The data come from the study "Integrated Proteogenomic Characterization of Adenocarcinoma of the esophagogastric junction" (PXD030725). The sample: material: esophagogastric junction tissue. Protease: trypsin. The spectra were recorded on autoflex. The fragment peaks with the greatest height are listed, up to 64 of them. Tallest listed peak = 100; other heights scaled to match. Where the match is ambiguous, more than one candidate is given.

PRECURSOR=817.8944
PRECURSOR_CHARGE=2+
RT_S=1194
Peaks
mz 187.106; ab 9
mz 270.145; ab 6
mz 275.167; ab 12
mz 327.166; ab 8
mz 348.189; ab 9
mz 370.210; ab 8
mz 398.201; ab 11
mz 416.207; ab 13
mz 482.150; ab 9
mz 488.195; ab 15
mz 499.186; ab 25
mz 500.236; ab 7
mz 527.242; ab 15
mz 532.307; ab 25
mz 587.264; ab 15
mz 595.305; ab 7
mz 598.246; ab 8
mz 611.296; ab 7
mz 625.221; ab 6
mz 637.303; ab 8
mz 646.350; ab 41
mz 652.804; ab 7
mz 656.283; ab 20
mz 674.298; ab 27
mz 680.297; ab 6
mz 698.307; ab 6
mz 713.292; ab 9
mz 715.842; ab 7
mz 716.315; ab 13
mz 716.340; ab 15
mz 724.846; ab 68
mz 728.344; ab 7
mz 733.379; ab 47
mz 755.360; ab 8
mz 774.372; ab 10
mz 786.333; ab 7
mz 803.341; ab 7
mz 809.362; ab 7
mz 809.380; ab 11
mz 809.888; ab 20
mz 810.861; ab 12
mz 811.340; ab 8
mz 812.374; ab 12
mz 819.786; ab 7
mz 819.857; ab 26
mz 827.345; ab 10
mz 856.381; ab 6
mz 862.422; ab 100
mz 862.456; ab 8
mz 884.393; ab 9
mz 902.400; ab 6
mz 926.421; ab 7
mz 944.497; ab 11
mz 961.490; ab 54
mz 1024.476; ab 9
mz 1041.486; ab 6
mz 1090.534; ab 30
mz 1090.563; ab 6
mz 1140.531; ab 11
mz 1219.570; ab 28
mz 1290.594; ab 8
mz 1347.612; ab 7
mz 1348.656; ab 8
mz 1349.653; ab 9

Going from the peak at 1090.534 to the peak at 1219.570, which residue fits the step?
Difference 129.036, in line with glutamate (E) (residue mass 129.043).

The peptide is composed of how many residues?
It contains 16 residues.

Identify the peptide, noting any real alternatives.
SVTGAEEVESNGSLQK (confident)

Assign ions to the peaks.
m/z 862.422: y8
m/z 724.846: y14^2+
m/z 961.490: y9
m/z 733.379: y7
m/z 646.350: y6
m/z 1090.534: y10
m/z 1219.570: y11
m/z 674.298: b7
m/z 532.307: y5
m/z 809.888: precursor-NH3^2+ M+1
m/z 656.283: b7-H2O
m/z 716.340: y14-NH3^2+
m/z 527.242: b6-H2O
m/z 416.207: b5
m/z 275.167: y2
m/z 398.201: b5-H2O
m/z 809.380: precursor-NH3^2+
m/z 774.372: y15^2+
m/z 884.393: b9-H2O
m/z 187.106: b2
m/z 327.166: b4-H2O
m/z 755.360: b8-H2O
m/z 1290.594: y12
m/z 637.303: y12-NH3^2+
m/z 715.842: y14-H2O^2+
m/z 1347.612: y13
m/z 902.400: b9
m/z 270.145: b3-H2O

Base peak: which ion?
mz=862.422; ion=y8; description=the last 8 residues (ESNGSLQK), charge 1+

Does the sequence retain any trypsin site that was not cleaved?
Missed sites: 0.